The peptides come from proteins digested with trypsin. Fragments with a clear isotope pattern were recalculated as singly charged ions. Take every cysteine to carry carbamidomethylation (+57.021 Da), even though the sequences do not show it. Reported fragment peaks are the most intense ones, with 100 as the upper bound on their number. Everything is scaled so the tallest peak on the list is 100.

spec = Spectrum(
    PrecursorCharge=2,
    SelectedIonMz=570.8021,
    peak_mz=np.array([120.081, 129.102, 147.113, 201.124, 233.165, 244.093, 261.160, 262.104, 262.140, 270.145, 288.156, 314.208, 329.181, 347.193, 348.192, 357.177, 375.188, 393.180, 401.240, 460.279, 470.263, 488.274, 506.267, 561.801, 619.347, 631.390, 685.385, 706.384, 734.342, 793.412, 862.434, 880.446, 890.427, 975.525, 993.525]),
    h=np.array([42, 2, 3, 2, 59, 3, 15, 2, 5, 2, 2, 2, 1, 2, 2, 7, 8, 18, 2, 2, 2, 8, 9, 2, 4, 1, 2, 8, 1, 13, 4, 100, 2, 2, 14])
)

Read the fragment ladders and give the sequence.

Precursor: m/z 570.8021; charge: 2+; neutral mass: 1139.590 Da.

Series: y; read from: C-terminus; start: water plus a proton (19.018):
y1 147.113: +128.095 = K
y2 262.140: +115.027 = D
y3 393.180: +131.040 = M
y4 506.267: +113.087 = L/I
y5 619.347: +113.080 = L/I
y6 706.384: +87.037 = S
y7 793.412: +87.028 = S
y8 880.446: +87.034 = S
y9 993.525: +113.079 = L/I
Last y -> MH+ (whole peptide): 147.07 = F

Beginning at a proton (1.007), read the b ions from the N-terminus:
b2 261.160: +260.153 = a gap consistent with F + L/I
b3 348.192: +87.032 = S

The match is the peptide FLSSSLIMDK. Its calculated mass is 1139.590 Da. The masses do not tell L from I, so that choice is not read from the ladders.

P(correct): 0.99
Annotation:
120.08 immonium F
129.10 y1-H2O
147.11 y1
201.12 int(LS)
233.17 a2
244.09 int(SSS-H2O)
261.16 b2
262.10 int(SSS)
262.14 y2
270.15 int(LSS-H2O)
288.16 int(LSS)
314.21 int(SLI)
348.19 b3
375.19 int(LSSS)
393.18 y3
401.24 int(SSLI)
506.27 y4
561.80 prec-H2O(2+)
619.35 y5
706.38 y6
793.41 y7
862.43 y8-H2O
880.45 y8
975.53 y9-H2O
993.53 y9